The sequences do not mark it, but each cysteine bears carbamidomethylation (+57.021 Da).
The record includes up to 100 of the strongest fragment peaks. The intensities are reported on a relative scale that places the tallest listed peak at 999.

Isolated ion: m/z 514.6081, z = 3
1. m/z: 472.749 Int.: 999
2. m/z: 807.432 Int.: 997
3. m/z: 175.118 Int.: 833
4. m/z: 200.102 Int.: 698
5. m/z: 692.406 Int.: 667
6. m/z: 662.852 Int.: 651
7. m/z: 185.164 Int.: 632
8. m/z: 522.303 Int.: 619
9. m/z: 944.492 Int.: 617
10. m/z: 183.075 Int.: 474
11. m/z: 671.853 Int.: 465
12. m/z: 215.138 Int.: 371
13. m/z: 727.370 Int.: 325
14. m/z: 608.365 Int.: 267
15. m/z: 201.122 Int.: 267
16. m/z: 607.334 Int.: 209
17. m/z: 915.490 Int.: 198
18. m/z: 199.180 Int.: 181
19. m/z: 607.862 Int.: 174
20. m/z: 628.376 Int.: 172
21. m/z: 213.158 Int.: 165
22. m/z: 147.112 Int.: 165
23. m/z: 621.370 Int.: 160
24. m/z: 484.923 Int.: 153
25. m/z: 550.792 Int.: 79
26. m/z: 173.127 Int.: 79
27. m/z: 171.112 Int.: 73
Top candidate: AQELGVHDAVSFLR (very high)
Modifications: none; Matched intensity: 74%; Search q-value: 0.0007; Order not shown by the fragments: A1-Q2, G5-V6, S11-L13
Matched peaks: 171.11: internal LG | 175.12: y1 | 183.08: b2-17 | 200.10: b2 | 472.75: y8(2+) | 522.30: y4 | 550.79: y10(2+) | 607.33: y11(2+) | 621.37: y5 | 662.85: y12-18(2+) | 671.85: y12(2+) | 692.41: y6 | 727.37: y13-17(2+) | 807.43: y7 | 944.49: y8

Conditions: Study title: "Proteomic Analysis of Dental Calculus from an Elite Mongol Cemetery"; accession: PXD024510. Sample details: organism: Homo sapiens; material: dental calculus (archaeological); extract: SP3 protein extraction, trypsin digest. Protease used: trypsin. Mass spectrometer used: Q Exactive.